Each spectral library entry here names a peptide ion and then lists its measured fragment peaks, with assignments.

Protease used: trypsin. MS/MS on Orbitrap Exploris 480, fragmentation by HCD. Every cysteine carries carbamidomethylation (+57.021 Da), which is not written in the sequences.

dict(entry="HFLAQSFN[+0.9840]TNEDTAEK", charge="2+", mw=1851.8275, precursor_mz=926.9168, mz_array=np.array([102.993, 103.001, 103.049, 103.057, 103.105, 110.071, 120.081, 129.102, 130.086, 138.066, 147.113, 233.165, 257.139, 261.160, 276.155, 285.134, 347.191, 380.208, 398.218, 448.240, 469.255, 486.281, 563.267, 572.328, 597.314, 666.345, 684.345, 692.306, 806.351, 813.405, 831.413, 858.891, 863.410, 907.399, 909.418, 917.926, 918.417, 924.409, 924.611, 924.792, 946.442, 1022.428, 1047.490, 1161.530, 1169.499, 1255.543, 1256.532, 1290.582, 1366.597, 1367.565, 1384.592, 1405.609, 1454.660, 1455.629, 1506.658, 1550.705, 1551.693, 1567.750, 1568.713, 1577.691, 1706.753, 1707.730, 1715.791, 1717.738]), intensity_array=np.array([7.3, 4.3, 7.8, 4.1, 3.3, 56.5, 3.3, 13.1, 6.7, 3.7, 15.8, 4.1, 47.3, 4.6, 11.1, 100.0, 10.1, 33.5, 26.2, 18.2, 25.1, 4.0, 8.4, 3.2, 20.7, 3.5, 9.8, 5.3, 7.0, 5.8, 7.8, 3.9, 3.5, 21.3, 8.6, 23.4, 34.7, 3.1, 6.6, 4.8, 11.5, 22.2, 4.2, 3.1, 16.4, 4.9, 33.6, 5.1, 3.7, 12.1, 14.1, 9.8, 3.3, 34.1, 3.2, 3.8, 5.0, 3.4, 50.1, 5.2, 5.4, 7.1, 9.7, 3.2]), ann=["", "", "", "", "", "Imm-H", "Imm-F", "y(1)-H2O", "y(1)-NH3", "", "y(1)", "internal FL-CO", "a(2)", "internal FL", "y(2)", "b(2)", "y(3)", "b(3)-H2O", "b(3)", "y(4)", "b(4)", "", "y(5)", "", "b(5)", "", "b(6)", "y(6)", "y(7)", "b(7)-H2O", "b(7)", "", "", "y(8)", "", "precursor-H2O++", "precursor-NH3++", "", "", "", "b(8)", "y(9)", "b(9)", "b(10)", "y(10)", "", "y(11)", "b(11)", "", "y(12)-NH3", "y(12)", "b(12)", "", "y(13)", "b(13)", "y(14)-H2O", "y(14)-NH3", "", "y(14)", "b(14)", "", "", "y(15)", ""])
Confidence: very high, 99%

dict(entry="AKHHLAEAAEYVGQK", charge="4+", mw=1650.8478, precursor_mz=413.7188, mz_array=np.array([101.071, 102.055, 110.071, 115.086, 120.081, 129.102, 130.050, 130.086, 136.076, 147.113, 169.061, 173.092, 175.119, 186.087, 201.086, 216.134, 235.144, 258.144, 272.124, 273.175, 275.172, 297.156, 312.862, 315.165, 331.869, 332.193, 360.233, 369.564, 381.486, 381.736, 384.746, 385.212, 394.214, 396.208, 411.258, 415.736, 417.247, 420.265, 429.732, 431.261, 432.259, 451.255, 456.247, 465.251, 494.254, 497.302, 515.774, 529.772, 539.845, 545.342, 553.844, 588.293, 594.325, 597.312, 611.304, 658.395, 705.361, 715.449, 723.365, 787.424, 858.459, 859.438, 929.492, 1058.534]), intensity_array=np.array([5.8, 33.4, 9.4, 5.8, 5.7, 36.9, 4.1, 9.4, 100.0, 20.8, 4.7, 3.7, 4.6, 8.0, 6.5, 8.6, 6.1, 7.4, 3.7, 7.6, 4.0, 4.8, 5.9, 6.0, 5.7, 66.1, 36.5, 8.6, 8.7, 10.2, 4.9, 4.0, 8.5, 3.8, 4.2, 6.4, 3.9, 5.6, 34.0, 33.9, 18.1, 6.9, 4.7, 49.4, 4.5, 14.9, 5.6, 39.4, 5.1, 21.0, 12.0, 5.1, 15.9, 4.1, 9.4, 4.2, 4.7, 5.8, 3.7, 3.5, 5.3, 4.0, 5.5, 9.9]), ann=["Imm-Q", "Imm-E", "Imm-H", "", "", "y(1)-H2O", "", "y(1)-NH3", "Imm-Y", "y(1)", "", "internal AE-CO", "", "internal GQ", "internal AE", "y(4)++", "", "y(2)-NH3", "internal AEA", "", "y(2)", "", "", "y(3)-NH3", "", "y(3)", "", "", "", "", "", "b(7)-H2O++", "b(7)++", "", "", "", "", "", "b(8)++", "y(4)", "", "", "b(4)-H2O", "b(9)++", "", "", "", "b(10)++", "", "", "", "", "y(5)", "", "b(11)++", "", "y(6)-H2O", "", "y(6)", "b(7)", "b(8)", "", "b(9)", "b(10)"])
Confidence: very high, 99%